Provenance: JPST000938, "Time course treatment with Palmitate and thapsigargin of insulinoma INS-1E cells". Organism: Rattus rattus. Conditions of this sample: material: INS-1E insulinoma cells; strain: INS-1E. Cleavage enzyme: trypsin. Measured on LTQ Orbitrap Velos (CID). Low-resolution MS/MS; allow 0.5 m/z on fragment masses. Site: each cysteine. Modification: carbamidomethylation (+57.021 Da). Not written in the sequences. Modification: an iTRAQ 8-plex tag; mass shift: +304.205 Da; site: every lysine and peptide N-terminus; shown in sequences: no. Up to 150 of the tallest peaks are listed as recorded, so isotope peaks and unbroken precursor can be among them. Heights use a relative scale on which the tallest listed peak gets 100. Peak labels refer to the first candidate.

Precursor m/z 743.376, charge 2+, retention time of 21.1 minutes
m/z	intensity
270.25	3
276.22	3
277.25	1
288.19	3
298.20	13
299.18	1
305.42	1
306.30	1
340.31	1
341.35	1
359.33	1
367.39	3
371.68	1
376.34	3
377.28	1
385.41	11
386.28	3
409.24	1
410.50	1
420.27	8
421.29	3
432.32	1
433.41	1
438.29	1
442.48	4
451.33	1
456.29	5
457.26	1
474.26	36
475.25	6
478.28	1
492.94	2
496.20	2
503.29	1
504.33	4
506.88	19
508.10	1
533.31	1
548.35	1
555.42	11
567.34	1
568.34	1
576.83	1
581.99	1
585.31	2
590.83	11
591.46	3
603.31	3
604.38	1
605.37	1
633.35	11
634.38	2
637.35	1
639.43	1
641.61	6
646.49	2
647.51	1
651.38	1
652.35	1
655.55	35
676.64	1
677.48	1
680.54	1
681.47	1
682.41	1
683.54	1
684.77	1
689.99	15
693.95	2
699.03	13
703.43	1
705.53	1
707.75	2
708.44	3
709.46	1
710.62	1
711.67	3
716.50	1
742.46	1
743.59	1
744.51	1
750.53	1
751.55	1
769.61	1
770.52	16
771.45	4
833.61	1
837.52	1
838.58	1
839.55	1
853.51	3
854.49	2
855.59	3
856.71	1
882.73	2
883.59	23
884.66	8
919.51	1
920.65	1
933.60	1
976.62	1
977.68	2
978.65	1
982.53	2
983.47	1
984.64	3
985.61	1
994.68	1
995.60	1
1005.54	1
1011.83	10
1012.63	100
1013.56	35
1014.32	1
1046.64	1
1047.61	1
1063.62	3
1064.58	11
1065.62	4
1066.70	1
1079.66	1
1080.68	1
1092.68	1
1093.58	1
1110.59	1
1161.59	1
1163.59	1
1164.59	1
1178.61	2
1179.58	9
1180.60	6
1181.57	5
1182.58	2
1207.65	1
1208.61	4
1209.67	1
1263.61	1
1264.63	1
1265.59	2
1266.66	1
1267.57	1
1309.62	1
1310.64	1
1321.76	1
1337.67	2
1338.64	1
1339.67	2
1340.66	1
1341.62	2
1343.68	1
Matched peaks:
474.26  y5
603.31  y6 +E
853.51  y8 +HL
376.34  b1 +A
504.33  b2 +Q
633.35  b3 +E
770.52  b4 +H
883.59  b5 +L
1012.63  b6 +E
506.88  b6²⁺
555.42  b7²⁺ +P
590.83  b8²⁺ +A
655.55  b9²⁺ +E
699.03  b10²⁺ +S
288.19  y3-H2O
456.29  y5-H2O
689.99  b10-H2O²⁺
855.59  a5
984.64  a6
457.26  y5-H2O isotope
475.25  y5 isotope
604.38  y6 isotope
634.38  b3 isotope
771.45  b4 isotope
854.49  y8 isotope
884.66  b5 isotope
1013.56  b6 isotope
Interpretation: AQEHLEPAESA - 0.99
PTMs: only the fixed ones | Monoisotopic mass: 1484.7414 Da | Bond coverage: 10 of 10 | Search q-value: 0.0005 | Protein match: Ubiquinone biosynthesis O-methyltransferase, mitochondrial (Coq3, Q63159) | Protein positions: 335-345 | Measured neutral mass: 1484.737 Da | Order not shown by the fragments: none